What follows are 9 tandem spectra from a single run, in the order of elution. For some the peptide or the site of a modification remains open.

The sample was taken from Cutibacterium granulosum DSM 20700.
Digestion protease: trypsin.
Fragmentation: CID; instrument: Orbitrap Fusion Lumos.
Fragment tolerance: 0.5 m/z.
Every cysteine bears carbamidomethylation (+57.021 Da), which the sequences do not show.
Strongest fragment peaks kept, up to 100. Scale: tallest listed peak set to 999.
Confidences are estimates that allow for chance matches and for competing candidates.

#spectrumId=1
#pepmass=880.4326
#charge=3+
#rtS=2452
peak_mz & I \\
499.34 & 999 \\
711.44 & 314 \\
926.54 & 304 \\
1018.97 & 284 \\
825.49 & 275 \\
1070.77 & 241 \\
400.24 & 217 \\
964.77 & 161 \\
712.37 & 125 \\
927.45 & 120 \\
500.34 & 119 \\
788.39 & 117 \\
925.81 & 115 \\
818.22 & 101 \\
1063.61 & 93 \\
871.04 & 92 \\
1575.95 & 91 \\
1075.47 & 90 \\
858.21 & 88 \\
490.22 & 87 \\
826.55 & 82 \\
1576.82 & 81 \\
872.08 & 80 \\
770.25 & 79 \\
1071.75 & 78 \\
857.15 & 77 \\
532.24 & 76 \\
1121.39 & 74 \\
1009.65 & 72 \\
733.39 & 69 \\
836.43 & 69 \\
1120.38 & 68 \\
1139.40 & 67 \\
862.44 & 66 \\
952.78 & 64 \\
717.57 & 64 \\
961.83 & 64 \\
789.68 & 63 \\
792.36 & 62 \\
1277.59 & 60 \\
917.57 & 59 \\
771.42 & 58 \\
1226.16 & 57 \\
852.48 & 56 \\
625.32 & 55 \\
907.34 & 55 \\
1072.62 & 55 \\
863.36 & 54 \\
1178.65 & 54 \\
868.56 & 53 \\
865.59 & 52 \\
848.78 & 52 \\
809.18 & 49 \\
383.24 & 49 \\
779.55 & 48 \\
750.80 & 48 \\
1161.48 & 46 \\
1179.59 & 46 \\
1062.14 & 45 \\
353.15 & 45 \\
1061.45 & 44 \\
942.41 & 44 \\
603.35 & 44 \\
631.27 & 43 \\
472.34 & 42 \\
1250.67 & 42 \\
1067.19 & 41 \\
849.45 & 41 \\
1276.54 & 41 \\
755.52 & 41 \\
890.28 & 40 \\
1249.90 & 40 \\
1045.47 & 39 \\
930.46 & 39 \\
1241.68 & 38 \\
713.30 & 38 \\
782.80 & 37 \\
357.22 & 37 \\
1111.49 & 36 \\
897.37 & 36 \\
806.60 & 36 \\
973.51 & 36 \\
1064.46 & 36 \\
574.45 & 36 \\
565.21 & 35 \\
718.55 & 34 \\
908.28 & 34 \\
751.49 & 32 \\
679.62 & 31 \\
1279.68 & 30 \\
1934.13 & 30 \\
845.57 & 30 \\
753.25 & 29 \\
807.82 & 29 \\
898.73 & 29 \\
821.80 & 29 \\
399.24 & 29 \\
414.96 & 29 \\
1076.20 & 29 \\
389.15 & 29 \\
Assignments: 357.22: b3-H2O, 383.24: y3-NH3, 400.24: y3, 490.22: b4, 499.34: y4, 500.34: y4 isotope, 603.35: b5, 711.44: y6, 712.37: y6 isotope, 788.39: b7 or b14^2, 858.21: y15^2, 926.54: y16^2, 927.45: y8, 964.77: b17^2, 1018.97: y18^2, 1070.77: b19^2, 1075.47: y19^2, 1226.16: y21^2, 1250.67: y11, 1276.54: b11, 1575.95: b14, 1576.82: b14 isotope
ID: TSWDINAHTLHIADHTN[Deamidated]PDVPQR (high, 85%); else TSWDINAHTLHIADHTNPDVPQR selected as M+1 (very low, 5%)
Deamidation and a 13C precursor both add about 1 Da.
Modifications: deamidation on N17
Theoretical neutral mass: 2638.2524 Da
Stretches of unproven order: T1-S2, W3-D4, N6-A7, T9-H11, A13-D14, T16-N17, P18-D19, P21-R23

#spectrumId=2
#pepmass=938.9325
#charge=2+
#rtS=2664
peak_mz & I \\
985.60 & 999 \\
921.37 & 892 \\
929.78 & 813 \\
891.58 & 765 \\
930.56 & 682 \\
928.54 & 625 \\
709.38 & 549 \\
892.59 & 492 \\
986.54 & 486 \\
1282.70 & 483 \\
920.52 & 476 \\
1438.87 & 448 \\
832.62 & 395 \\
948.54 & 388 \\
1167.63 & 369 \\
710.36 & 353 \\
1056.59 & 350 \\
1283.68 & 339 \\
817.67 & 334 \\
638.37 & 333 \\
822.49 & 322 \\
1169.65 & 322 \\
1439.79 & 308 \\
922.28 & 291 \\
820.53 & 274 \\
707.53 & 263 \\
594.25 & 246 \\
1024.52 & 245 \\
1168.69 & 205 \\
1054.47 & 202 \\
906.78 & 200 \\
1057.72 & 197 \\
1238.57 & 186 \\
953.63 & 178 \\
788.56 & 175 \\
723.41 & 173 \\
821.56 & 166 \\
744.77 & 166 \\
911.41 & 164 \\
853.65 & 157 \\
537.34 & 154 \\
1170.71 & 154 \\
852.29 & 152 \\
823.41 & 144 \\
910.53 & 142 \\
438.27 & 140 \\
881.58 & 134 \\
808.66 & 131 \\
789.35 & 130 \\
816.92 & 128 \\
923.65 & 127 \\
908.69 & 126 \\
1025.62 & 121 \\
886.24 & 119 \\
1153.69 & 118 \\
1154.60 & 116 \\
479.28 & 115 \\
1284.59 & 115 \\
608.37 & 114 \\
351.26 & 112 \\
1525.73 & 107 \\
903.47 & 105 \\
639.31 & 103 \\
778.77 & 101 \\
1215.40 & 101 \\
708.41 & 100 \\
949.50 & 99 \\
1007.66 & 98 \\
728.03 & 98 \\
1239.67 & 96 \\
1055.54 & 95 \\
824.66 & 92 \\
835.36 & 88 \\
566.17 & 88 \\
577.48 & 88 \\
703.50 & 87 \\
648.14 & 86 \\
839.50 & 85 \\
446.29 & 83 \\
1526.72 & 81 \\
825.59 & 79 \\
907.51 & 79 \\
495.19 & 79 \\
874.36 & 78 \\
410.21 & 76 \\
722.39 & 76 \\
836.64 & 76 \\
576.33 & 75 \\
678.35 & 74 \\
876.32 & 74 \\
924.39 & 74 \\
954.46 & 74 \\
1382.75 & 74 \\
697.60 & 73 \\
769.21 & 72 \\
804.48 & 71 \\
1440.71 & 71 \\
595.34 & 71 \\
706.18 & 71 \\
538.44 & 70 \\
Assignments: 351.26: y3, 410.21: a4, 438.27: b4, 495.19: b5, 537.34: y5, 538.44: y5 isotope, 576.33: b6-H2O, 577.48: y11^2, 594.25: b6, 595.34: b6 isotope, 638.37: y6, 639.31: y6 isotope, 709.38: y7, 723.41: b7, 788.56: y15^2, 804.48: y8-H2O, 816.92: y16^2, 822.49: y8, 823.41: y8 isotope, 835.36: b8-NH3, 852.29: b8, 881.58: y17^2, 929.78: precursor-H2O^2, 953.63: y9, 954.46: y9 isotope, 1024.52: y10, 1025.62: y10 isotope, 1054.47: b10, 1055.54: b10 isotope, 1153.69: y11, 1167.63: b11, 1168.69: b11 isotope, 1238.57: b12, 1239.67: b12 isotope, 1282.70: y12, 1283.68: y12 isotope, 1438.87: y14, 1439.79: y14 isotope, 1525.73: b15, 1526.72: b15 isotope
ID: NEGHGVEEAMIATGEFGK selected as M+1 (very high, 99%)
Modifications: none
Theoretical neutral mass: 1874.8469 Da
Stretches of unproven order: G14-E15, F16-K18

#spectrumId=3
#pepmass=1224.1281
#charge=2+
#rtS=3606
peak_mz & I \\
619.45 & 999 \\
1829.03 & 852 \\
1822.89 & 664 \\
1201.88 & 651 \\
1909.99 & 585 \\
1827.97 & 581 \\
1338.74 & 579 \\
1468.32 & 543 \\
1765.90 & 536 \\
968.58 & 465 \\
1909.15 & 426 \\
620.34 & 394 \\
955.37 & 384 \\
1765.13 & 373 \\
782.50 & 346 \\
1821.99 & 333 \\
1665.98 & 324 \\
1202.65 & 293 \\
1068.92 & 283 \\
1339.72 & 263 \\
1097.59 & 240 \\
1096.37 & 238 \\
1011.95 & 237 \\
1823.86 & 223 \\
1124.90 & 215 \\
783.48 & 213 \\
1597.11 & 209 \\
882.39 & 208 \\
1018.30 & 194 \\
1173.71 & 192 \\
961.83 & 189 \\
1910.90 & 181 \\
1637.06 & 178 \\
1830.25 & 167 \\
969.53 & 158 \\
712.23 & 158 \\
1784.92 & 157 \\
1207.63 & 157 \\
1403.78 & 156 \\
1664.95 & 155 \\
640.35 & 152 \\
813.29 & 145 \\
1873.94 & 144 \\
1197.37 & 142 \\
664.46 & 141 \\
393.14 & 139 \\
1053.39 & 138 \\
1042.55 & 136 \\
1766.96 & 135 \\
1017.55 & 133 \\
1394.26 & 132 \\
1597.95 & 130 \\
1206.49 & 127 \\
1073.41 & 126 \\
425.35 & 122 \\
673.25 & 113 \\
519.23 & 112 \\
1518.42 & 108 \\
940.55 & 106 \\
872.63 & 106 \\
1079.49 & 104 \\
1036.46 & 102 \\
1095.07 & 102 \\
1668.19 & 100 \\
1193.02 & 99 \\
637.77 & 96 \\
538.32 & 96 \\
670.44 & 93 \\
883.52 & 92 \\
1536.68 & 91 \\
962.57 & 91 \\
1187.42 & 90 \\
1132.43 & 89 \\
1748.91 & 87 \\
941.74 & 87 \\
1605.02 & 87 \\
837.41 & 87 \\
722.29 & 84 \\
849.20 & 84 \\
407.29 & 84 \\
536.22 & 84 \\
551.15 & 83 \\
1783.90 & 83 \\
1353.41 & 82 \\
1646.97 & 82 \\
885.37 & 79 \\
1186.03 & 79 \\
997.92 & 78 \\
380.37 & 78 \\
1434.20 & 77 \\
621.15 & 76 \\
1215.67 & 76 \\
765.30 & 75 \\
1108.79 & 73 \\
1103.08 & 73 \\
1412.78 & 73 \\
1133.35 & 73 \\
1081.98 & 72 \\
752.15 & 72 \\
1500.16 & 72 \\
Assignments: 407.29: b4-H2O, 425.35: b4, 538.32: b5, 619.45: y5, 620.34: y5 isotope, 664.46: b7-H2O, 670.44: y10^2, 782.50: y6, 783.48: y6 isotope, 955.37: y16^2, 968.58: y7, 969.53: y7 isotope, 1068.92: y18^2, 1108.79: b11, 1173.71: y20^2, 1339.72: y10, 1665.98: b15, 1748.91: y14-NH3, 1765.90: y14, 1766.96: y14 isotope, 1822.89: y15, 1823.86: y15 isotope, 1829.03: b16, 1909.99: y16, 1910.90: y16 isotope
ID: TPLIISGPAEEN[Deamidated]KQWYPEFAR (moderate, 65%); else TPLIISGPAEENKQ[Deamidated]WYPEFAR (very low, 25%)

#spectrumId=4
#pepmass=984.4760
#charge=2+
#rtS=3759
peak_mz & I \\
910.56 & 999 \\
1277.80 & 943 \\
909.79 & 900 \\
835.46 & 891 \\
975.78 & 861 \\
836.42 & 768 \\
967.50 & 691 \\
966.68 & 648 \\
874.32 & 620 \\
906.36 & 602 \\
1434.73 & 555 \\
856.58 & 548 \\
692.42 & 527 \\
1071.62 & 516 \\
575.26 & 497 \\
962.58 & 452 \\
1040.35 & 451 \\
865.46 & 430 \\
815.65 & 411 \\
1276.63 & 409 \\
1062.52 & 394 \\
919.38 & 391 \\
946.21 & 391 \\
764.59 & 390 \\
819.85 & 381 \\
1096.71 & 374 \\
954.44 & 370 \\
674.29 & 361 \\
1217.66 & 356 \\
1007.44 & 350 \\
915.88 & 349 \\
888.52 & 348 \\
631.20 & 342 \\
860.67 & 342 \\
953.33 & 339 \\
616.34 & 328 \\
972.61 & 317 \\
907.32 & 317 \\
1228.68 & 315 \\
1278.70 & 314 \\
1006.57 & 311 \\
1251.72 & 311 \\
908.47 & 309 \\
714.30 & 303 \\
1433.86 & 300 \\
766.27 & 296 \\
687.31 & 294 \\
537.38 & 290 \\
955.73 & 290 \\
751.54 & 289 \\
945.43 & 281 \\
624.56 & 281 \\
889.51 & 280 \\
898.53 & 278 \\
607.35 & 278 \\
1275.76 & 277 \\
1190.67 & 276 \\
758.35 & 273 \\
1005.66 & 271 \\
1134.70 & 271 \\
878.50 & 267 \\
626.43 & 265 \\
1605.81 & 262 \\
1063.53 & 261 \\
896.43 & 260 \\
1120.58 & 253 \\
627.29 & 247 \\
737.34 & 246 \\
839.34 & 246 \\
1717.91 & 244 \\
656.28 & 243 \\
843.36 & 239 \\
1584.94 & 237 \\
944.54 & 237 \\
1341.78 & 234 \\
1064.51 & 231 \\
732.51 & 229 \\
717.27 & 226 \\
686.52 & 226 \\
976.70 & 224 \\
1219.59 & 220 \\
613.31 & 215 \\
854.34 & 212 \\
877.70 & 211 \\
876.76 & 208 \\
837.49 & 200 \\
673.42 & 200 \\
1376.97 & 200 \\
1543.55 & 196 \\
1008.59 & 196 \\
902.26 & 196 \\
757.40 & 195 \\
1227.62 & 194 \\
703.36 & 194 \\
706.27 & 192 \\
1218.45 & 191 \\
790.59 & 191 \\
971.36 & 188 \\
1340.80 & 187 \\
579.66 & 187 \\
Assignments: 575.26: b5-H2O, 674.29: b6-H2O, 692.42: b6, 764.59: y6, 835.46: y7, 906.36: y8, 907.32: y8 isotope, 945.43: b9-H2O, 975.78: precursor-H2O^2, 1005.66: y9, 1062.52: b10, 1063.53: b10 isotope, 1276.63: y12, 1341.78: b13, 1584.94: b15
ID: NTDN[Deamidated]FVSALVAAHDKYAM (low, 45%); else NTDNFVSALVAAHDKYAM selected as M+1 (low, 40%)
Deamidation and a 13C precursor both add about 1 Da.

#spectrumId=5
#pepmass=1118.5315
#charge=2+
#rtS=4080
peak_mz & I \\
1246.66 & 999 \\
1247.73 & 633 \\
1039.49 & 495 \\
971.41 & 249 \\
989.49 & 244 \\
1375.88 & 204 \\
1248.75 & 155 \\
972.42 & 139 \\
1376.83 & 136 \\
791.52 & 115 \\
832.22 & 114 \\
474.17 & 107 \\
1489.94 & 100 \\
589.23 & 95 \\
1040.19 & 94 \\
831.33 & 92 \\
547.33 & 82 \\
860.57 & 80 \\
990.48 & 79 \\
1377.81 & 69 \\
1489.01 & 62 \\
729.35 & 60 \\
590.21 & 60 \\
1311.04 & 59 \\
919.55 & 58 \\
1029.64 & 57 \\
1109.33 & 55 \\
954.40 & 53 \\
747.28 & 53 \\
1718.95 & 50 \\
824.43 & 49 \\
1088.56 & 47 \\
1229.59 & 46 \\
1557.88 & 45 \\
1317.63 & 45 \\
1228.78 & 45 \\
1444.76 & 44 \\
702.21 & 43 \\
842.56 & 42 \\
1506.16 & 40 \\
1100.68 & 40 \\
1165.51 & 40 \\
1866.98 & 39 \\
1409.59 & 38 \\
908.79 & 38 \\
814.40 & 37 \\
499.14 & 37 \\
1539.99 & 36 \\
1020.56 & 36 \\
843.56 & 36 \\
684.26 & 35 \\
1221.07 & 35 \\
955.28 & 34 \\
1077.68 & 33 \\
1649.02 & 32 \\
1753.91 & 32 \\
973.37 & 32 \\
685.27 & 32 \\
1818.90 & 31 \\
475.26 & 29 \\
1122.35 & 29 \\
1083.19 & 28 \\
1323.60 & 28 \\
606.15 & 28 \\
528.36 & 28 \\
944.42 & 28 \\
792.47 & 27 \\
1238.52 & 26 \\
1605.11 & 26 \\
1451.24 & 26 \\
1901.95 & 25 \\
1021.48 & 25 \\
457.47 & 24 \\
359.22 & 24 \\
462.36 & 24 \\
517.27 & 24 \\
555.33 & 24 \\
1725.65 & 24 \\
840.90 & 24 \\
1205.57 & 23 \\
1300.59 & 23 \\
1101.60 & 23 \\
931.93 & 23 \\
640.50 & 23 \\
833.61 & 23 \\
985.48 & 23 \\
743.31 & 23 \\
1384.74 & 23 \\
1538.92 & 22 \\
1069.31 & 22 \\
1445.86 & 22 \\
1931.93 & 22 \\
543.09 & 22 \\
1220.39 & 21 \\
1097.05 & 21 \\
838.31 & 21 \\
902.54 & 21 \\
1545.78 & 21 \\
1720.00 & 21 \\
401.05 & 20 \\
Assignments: 517.27: b5, 547.33: y5, 729.35: b7-H2O, 747.28: b7, 791.52: y7, 792.47: y7 isotope, 842.56: b8-H2O, 860.57: b8, 902.54: y8-NH3, 919.55: y8, 971.41: b9-H2O, 989.49: b9, 990.48: b9 isotope, 1020.56: y9, 1021.48: y9 isotope, 1039.49: y18^2, 1228.78: y11-H2O, 1229.59: y11-NH3, 1246.66: y11, 1247.73: y11 isotope, 1375.88: y12, 1376.83: y12 isotope, 1444.76: b13, 1445.86: b13 isotope, 1718.95: y15, 1720.00: y15 isotope, 1901.95: b17-NH3
ID: SAPNFDDLEPETQMLETGIK selected as M+1 (very high, 99%)
Modifications: none
Theoretical neutral mass: 2234.0413 Da
Stretches of unproven order: S1-A2, P3-F5, P10-E11, M14-L15, E16-K20

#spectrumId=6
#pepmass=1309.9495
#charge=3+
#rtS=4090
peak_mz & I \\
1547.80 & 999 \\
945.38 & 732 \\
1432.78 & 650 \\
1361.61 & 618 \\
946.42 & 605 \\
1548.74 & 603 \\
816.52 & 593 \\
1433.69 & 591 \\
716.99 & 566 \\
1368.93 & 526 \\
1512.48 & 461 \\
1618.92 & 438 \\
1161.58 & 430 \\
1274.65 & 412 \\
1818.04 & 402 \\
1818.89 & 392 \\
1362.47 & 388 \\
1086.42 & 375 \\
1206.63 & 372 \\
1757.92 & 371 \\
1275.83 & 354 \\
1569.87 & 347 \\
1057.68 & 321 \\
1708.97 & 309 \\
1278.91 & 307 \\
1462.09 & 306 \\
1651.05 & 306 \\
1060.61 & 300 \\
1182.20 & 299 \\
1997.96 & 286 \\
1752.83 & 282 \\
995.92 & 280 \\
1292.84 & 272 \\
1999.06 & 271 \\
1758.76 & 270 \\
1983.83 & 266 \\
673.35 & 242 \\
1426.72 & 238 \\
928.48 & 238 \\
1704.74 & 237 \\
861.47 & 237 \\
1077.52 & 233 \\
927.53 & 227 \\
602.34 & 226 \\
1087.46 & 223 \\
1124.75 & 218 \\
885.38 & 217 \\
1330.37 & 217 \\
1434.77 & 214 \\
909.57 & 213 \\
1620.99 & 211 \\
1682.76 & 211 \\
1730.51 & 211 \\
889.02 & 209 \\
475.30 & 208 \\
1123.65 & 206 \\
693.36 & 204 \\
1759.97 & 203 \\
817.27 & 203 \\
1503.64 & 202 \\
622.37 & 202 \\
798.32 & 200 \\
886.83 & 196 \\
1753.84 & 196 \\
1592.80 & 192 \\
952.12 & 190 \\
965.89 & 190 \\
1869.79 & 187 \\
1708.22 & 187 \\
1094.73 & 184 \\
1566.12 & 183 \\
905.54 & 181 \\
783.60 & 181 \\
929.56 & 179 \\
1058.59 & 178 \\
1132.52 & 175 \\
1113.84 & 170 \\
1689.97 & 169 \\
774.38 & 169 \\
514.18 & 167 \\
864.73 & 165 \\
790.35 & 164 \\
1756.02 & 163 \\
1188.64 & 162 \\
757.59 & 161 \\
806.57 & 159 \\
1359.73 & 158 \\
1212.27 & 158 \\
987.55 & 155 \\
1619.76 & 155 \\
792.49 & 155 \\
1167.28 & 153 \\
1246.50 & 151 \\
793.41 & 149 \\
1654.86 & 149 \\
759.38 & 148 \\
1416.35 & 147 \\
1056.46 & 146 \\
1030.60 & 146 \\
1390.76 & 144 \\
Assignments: 475.30: y4, 622.37: y5, 716.99: y13^2, 759.38: y6, 792.49: b7, 816.52: y7, 861.47: b15^2, 905.54: b8, 909.57: y17^2, 927.53: y8-H2O, 928.48: y8-NH3, 929.56: y8-NH3 isotope, 945.38: y8 or y25-H2O^3, 1056.46: b18^2, 1060.61: y9, 1077.52: b10, 1161.58: y10, 1182.20: y21^2 or b21-H2O^2, 1274.65: y11, 1275.83: y11 isotope, 1361.61: y12, 1362.47: y12 isotope, 1368.93: y24^2, 1432.78: y13, 1433.69: y13 isotope, 1462.09: y26^2, 1512.48: y27^2, 1547.80: y14, 1548.74: y14 isotope, 1618.92: y15, 1619.76: y15 isotope, 1708.22: y30^2, 1818.04: y17, 1818.89: y17 isotope, 1997.96: b17, 1999.06: b17 isotope
ID: VTDVVDYLTADEEDRYIIAQAN[Deamidated]ASLTDEGHFANDR (high, 95%)
Modifications: deamidation on N22
Theoretical neutral mass: 3926.8082 Da
Stretches of unproven order: V1-V5, D6-Y7, E12-R15, Y16-I17, A19-Q20, D27-E28, A32-R35

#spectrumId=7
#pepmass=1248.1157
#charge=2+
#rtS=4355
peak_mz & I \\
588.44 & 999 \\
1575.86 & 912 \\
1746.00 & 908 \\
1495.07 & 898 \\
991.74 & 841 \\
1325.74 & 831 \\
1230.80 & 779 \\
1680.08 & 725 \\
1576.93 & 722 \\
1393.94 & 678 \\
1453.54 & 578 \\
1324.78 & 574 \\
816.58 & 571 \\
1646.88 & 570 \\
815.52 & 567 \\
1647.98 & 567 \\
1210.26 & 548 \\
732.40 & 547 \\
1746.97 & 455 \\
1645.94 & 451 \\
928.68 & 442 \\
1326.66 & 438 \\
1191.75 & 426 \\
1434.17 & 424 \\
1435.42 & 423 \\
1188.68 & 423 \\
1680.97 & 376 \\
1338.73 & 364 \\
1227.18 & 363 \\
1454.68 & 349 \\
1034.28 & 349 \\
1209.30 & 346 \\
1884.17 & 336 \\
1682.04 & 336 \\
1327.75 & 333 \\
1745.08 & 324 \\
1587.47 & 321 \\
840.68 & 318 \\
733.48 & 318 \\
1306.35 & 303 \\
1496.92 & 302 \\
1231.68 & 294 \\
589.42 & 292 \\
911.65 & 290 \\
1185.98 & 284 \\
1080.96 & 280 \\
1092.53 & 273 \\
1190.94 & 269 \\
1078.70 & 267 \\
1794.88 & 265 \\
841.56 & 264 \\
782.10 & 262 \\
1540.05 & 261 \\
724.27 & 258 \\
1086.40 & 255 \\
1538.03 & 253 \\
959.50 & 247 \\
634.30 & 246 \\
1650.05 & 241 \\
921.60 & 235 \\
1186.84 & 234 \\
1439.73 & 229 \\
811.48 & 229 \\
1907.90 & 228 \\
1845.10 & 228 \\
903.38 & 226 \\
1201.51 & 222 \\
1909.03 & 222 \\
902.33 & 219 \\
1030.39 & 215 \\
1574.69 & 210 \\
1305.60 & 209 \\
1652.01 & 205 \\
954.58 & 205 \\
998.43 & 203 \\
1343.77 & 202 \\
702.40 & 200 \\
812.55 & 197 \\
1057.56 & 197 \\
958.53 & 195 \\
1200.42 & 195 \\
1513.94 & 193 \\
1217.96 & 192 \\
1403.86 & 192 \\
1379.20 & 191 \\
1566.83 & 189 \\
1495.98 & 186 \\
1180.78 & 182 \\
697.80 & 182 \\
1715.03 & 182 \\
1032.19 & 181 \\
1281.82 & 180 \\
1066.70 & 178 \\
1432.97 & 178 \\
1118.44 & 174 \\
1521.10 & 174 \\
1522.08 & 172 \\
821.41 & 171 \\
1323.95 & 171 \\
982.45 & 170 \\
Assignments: 588.44: y6, 589.42: y6 isotope, 702.40: y13^2, 732.40: b7-H2O, 733.48: b7-H2O isotope, 815.52: y8, 821.41: a8, 911.65: y9-NH3, 928.68: y9, 959.50: b10-H2O, 1092.53: b11, 1403.86: y13, 1575.86: y15, 1576.93: y15 isotope, 1646.88: y16, 1647.98: y16 isotope, 1746.00: y17, 1746.97: y17 isotope, 1794.88: b17, 1845.10: y18, 1907.90: b18, 1909.03: b18 isotope
ID: ETGAEYVVAGDN[Deamidated]SCLLNIGGVLSR (high, 85%)
Modifications: deamidation on N12
Theoretical neutral mass: 2494.2010 Da
Stretches of unproven order: E1-Y6, G10-D11, N12-L15, G19-R24

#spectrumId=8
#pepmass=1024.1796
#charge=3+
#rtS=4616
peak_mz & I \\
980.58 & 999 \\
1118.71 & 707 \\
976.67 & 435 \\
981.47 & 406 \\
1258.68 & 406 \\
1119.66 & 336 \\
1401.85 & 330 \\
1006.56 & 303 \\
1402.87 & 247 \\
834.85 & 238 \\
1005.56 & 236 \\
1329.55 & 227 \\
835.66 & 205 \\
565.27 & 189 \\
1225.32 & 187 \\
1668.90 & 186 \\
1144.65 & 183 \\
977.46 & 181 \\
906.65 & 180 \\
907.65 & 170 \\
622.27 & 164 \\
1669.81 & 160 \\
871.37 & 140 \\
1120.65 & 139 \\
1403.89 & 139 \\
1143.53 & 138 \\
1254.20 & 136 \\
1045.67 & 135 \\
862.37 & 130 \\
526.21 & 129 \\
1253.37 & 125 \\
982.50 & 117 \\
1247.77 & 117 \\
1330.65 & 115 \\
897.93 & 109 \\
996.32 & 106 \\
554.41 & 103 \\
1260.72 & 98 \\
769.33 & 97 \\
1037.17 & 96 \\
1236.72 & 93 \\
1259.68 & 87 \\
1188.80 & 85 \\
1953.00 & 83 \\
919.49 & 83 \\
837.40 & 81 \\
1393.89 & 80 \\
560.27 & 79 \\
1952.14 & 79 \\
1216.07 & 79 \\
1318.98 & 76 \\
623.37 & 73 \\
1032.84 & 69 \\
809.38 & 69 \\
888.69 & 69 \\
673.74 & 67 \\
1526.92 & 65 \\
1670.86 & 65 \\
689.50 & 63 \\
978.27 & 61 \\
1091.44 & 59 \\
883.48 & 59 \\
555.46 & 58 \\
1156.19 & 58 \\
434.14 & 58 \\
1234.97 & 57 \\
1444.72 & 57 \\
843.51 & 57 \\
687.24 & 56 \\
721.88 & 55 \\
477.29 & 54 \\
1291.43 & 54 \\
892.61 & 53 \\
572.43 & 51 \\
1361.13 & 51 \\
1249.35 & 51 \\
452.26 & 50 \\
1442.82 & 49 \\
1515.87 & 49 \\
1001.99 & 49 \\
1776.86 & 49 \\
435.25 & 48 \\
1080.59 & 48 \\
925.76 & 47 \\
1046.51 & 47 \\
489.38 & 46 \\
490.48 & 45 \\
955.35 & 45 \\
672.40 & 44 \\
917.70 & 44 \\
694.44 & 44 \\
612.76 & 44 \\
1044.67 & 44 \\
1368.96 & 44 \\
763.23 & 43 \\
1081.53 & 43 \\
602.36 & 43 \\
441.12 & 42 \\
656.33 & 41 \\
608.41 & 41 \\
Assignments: 434.14: y3, 565.27: y4 or b6, 572.43: y9^2, 608.41: b12^2, 622.27: y5, 623.37: y5 isotope, 721.88: y12^2, 769.33: y6, 834.85: y14^2, 871.37: b16^2, 883.48: y7, 906.65: b9 or b17^2, 976.67: y16^2, 980.58: y8, 981.47: y8 isotope, 1005.56: b10, 1045.67: b19^2, 1118.71: b11, 1119.66: b11 isotope, 1143.53: y9, 1156.19: y19^2, 1253.37: y21^2 or b23^2, 1258.68: y10, 1259.68: y10 isotope, 1318.98: b24^2, 1329.55: y11, 1330.65: y11 isotope, 1401.85: b13, 1402.87: b13 isotope, 1442.82: y12, 1668.90: y14, 1669.81: y14 isotope, 1952.14: y16, 1953.00: y16 isotope
ID: IHGGTVPPFVLPWPELADYPNFGMVCR selected as M+1 (very high, 99%)
Modifications: only the fixed ones
Theoretical neutral mass: 3068.5041 Da
Stretches of unproven order: I1-P8, F9-V10, P14-E15, G23-M24, V25-R27

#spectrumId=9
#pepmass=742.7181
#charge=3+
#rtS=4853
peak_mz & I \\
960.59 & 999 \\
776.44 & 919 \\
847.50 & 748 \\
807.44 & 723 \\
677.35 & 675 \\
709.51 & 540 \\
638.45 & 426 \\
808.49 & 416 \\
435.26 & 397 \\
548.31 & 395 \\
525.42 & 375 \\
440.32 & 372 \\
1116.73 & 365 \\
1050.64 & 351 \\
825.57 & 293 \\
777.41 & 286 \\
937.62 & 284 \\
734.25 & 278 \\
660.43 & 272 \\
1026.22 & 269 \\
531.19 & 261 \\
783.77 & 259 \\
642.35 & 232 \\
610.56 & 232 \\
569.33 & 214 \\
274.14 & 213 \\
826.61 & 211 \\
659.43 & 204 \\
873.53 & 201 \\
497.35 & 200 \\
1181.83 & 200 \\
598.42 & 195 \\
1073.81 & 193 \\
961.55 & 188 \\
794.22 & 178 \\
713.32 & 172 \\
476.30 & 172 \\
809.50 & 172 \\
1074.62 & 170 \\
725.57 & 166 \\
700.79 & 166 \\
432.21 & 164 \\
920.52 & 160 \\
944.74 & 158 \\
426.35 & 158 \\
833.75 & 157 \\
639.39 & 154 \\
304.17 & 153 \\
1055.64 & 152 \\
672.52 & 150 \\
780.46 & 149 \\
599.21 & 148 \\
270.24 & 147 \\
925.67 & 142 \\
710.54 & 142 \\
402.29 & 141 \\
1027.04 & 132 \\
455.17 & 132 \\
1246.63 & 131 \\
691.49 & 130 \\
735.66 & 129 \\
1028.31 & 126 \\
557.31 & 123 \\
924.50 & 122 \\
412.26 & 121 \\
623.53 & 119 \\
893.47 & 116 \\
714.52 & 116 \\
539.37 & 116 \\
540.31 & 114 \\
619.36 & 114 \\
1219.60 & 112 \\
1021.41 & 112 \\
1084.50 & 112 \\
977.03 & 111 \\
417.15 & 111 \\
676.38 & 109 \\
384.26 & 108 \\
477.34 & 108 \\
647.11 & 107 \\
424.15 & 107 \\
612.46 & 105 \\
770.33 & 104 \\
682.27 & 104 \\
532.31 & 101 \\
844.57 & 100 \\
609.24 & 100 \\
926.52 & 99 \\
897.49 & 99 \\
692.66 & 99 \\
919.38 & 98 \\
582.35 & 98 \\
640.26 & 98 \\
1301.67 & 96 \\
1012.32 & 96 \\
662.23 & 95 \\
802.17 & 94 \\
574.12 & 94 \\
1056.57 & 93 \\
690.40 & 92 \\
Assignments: 274.14: y2, 384.26: y3-H2O, 402.29: y3, 531.19: y4, 532.31: y4 isotope, 598.42: b7, 660.43: y5, 783.77: b16^2, 807.44: y6, 808.49: y6 isotope, 825.57: b10, 920.52: y7, 924.50: b11, 1021.41: y19^2, 1026.22: b20^2, 1055.64: b12, 1056.57: b12 isotope, 1301.67: y10
ID: ALADAGVGAVVMYSLFEEQVR selected as M+1 (very high, 99%)
Modifications: none
Theoretical neutral mass: 2224.1198 Da
Stretches of unproven order: A1-L2, A3-V7, G8-V10, Y13-S14